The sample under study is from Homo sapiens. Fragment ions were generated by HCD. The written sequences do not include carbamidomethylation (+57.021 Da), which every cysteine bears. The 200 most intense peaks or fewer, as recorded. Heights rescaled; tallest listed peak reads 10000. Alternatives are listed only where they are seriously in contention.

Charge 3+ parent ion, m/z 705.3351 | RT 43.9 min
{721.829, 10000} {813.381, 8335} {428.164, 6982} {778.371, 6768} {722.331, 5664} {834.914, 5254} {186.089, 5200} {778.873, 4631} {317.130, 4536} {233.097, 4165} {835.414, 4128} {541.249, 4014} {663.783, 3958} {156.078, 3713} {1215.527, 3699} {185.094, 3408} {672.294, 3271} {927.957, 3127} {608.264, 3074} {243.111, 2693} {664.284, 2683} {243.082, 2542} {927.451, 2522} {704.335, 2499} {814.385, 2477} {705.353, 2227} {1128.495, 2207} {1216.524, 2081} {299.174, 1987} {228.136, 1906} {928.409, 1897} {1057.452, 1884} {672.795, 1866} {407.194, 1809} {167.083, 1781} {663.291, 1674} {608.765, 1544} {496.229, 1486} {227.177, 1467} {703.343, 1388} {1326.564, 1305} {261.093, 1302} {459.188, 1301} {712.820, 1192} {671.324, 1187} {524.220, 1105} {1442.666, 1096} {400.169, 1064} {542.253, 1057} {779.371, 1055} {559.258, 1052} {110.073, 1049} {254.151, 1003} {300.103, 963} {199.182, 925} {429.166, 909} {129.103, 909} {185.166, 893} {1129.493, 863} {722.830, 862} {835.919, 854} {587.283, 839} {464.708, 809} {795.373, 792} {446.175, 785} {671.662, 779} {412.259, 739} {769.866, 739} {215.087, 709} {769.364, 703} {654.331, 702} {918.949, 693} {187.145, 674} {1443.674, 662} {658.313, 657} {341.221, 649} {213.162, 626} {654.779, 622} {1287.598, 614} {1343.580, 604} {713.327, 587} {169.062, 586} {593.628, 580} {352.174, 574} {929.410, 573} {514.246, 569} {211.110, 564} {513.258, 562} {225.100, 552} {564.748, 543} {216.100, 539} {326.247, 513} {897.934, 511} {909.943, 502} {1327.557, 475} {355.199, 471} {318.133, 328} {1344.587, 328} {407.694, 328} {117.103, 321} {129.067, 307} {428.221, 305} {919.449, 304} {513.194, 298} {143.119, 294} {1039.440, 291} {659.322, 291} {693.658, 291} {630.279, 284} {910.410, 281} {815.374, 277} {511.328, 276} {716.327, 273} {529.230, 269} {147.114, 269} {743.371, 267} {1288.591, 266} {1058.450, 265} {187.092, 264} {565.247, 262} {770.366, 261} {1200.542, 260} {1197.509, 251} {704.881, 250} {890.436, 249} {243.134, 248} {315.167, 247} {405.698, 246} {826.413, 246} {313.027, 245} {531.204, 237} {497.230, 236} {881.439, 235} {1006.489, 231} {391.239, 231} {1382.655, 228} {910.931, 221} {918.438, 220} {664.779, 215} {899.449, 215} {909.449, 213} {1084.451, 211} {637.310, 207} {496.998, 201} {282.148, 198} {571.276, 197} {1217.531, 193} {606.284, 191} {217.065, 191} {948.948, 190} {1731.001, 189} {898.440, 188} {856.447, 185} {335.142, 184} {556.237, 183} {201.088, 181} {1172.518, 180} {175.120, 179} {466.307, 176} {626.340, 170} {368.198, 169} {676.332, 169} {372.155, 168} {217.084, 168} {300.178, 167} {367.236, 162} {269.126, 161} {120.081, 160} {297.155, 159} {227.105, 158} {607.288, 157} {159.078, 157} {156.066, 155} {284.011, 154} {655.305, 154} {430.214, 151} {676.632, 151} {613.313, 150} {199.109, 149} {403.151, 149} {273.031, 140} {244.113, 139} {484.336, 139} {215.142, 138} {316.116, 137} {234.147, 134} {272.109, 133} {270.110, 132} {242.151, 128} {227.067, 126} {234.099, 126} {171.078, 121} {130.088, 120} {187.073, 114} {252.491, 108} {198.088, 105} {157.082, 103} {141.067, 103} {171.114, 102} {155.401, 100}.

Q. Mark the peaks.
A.
156.078  y1 +H
243.111  y2 +S
372.155  y3 +E
459.188  y4 +S
587.283  y5 +K
716.327  y6 +E
813.381  y7 +P
407.194  y7++
928.409  y8 +D
464.708  y8++
1057.452  y9 +E
529.230  y9++
1128.495  y10 +A
564.748  y10++
1215.527  y11 +S
608.264  y11++
1343.580  y12 +Q
672.294  y12++
721.829  y13++ +V
778.371  y14++ +I
834.914  y15++ +L
927.451  y17++ +GQ
261.093  b2 +EM
446.175  b4 +GQ
559.258  b5 +L
225.100  y2-H2O
795.373  y7-H2O
1039.440  y9-H2O
556.237  y10-NH3++
1197.509  y11-H2O
1326.564  y12-NH3
663.291  y12-H2O++
663.783  y12-NH3++
712.820  y13-H2O++
769.364  y14-H2O++
769.866  y14-NH3++
890.436  y16-NH3++
918.949  y17-NH3++
243.082  b2-H2O
300.103  b3-H2O
428.164  b4-H2O
541.249  b5-H2O
654.331  b6-H2O
233.097  a2
141.067  internal-SA-H2O
159.078  internal-SA
185.166  internal-IV-CO
186.089  internal-GQ
198.088  internal-QS-H2O
199.109  internal-PE-CO
199.182  internal-LI-CO
201.088  internal-AE
213.162  internal-IV
216.100  internal-QS
217.084  internal-SE
227.105  internal-PE
227.177  internal-LI
228.136  internal-VQ
242.151  internal-QL
299.174  internal-GQL
315.167  internal-VQS
316.116  internal-AED
317.130  internal-MGQ
326.247  internal-LIV
341.221  internal-IVQ
355.199  internal-PEK
403.151  internal-SAED
412.259  internal-GQLI
430.214  internal-MGQL
571.276  internal-PEKSE
658.313  internal-PEKSES
110.073  imm(H)
157.082  y1 isotope
187.092  internal-GQ isotope
234.099  a2 isotope
244.113  y2 isotope
300.178  internal-GQL isotope
318.133  internal-MGQ isotope
407.694  y7++ isotope
429.166  b4-H2O isotope
542.253  b5-H2O isotope
565.247  y10++ isotope
608.765  y11++ isotope
659.322  internal-PEKSES isotope
664.284  y12-NH3++ isotope
664.779  y12-NH3++ 2nd isotope
672.795  y12++ isotope
713.327  y13-H2O++ isotope
722.331  y13++ isotope
722.830  y13++ 2nd isotope
770.366  y14-NH3++ isotope
778.873  y14++ isotope
779.371  y14++ 2nd isotope
814.385  y7 isotope
835.414  y15++ isotope
835.919  y15++ 2nd isotope
919.449  y17-NH3++ isotope
927.957  y17++ isotope
929.410  y8 isotope
1058.450  y9 isotope
1129.493  y10 isotope
1216.524  y11 isotope
1217.531  y11 2nd isotope
1327.557  y12-NH3 isotope
1344.587  y12 isotope

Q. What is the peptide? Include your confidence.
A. EMGQLIVQSAEDPEKSESH (0.99)

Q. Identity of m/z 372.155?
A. For m/z 372.155, the assignment is y3: the last 3 residues (ESH), charge 1+.

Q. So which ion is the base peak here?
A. Ion y13++ is the peak at m/z 721.829: the last 13 residues (VQSAEDPEKSESH), charge 2+.

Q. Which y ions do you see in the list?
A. y1, y2, y3, y4, y5, y6, y7, y8, y9, y10, y11, y12, y13, y14, y15 and y17.